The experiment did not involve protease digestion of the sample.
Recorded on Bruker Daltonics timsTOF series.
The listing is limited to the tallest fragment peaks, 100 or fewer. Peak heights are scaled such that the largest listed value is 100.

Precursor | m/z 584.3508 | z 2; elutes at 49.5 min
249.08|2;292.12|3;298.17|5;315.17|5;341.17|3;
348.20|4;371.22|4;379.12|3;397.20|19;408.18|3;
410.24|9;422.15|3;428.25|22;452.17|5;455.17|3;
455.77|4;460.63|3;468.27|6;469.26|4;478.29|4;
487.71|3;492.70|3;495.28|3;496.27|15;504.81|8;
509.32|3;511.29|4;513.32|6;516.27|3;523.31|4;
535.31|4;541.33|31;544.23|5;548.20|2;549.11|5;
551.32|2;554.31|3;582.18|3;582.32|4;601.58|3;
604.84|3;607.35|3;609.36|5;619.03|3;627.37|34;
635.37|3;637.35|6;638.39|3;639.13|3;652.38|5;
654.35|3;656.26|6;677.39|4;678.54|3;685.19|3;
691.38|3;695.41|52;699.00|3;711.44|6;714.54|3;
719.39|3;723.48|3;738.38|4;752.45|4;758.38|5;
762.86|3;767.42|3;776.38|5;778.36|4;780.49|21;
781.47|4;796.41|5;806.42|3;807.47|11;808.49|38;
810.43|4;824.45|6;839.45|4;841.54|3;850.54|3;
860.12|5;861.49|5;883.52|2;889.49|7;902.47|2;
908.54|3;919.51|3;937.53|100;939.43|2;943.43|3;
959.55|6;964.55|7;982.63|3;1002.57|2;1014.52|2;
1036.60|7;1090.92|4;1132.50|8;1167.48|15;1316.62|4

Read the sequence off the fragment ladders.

The precursor ion at m/z 584.3508 carries charge 2+, so its neutral mass is 1166.687 Da.

b series, N-terminal end first, starting from the mass of a proton (1.007):
b? 428.25: +427.24 = a gap that this step does not resolve
b? 541.33: +113.08 = L/I
b? 638.39: +97.06 = P
b? 695.41: +57.02 = G
b? 808.49: +113.08 = L/I
b? 937.53: +129.04 = E
b? 1036.60: +99.07 = V
Remaining mass between the last b ion and MH+ - H2O: 113.08 = L/I

These steps get as far as <427.24>LPGLEVL, leaving the gaps open. Read L as L or I.

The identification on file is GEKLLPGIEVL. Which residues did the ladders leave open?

The gap of 427.24 is GEKL, calculated 427.243.
The peptide's calculated mass is 1166.691 Da.

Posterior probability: 99%
Peak annotations:
mz,ion
371.22,int(EKL)
397.20,int(PGIE)
410.24,b4-18
428.25,b4
469.26,b9^2
496.27,int(PGIEV)
541.33,b5
609.36,y6-18
627.37,y6
638.39,b6
695.41,b7
780.49,a8
808.49,b8
937.53,b9
1036.60,b10